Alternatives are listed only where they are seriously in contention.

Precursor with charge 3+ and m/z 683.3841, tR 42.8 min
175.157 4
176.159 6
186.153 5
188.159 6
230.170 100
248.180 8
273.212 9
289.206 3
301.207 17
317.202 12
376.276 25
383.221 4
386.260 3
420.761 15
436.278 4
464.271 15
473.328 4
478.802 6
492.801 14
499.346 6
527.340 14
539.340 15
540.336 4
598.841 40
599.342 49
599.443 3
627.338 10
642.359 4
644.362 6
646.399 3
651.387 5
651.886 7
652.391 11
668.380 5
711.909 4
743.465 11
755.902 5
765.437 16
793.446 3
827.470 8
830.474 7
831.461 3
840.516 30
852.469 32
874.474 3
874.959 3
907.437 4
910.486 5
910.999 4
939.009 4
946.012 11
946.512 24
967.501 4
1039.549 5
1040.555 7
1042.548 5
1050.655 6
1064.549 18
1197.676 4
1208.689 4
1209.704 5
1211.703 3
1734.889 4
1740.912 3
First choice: (tmt)-AYYK(tmt)PDSPEYK(tmt) - very high, 99%
Mods: a TMT 6/10/11-plex tag on the N-terminus, a TMT 6/10/11-plex tag on K4 and a TMT 6/10/11-plex tag on K11; Theoretical neutral mass: 2047.1235 Da; Share of listed intensity explained: 56%; Species: Mus musculus
Assigned peaks: 376.276 is y1 | 539.340 is y2 | 668.380 is y3 | 765.437 is y4 | 383.221 is y4++ | 852.469 is y5 | 967.501 is y6 | 1064.549 is y7 | 874.474 is y10++ | 301.207 is b1 | 464.271 is b2 | 627.338 is b3 | 492.801 is b4++ | 598.841 is b6++ | 642.359 is b7++ | 273.212 is a1 | 436.278 is a2 | 599.342 is a3 | 230.170 is tag ion

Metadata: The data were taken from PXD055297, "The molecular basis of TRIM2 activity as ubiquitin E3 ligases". The study's record names Homo sapiens and Mus musculus. The sample: method: TMT isobaric labelling, high pH reversed-phase fractionation, nanoLC-MS/MS DDA; fraction: fraction 3. Digestion was done with trypsin. For these spectra the fragmentation method was HCD.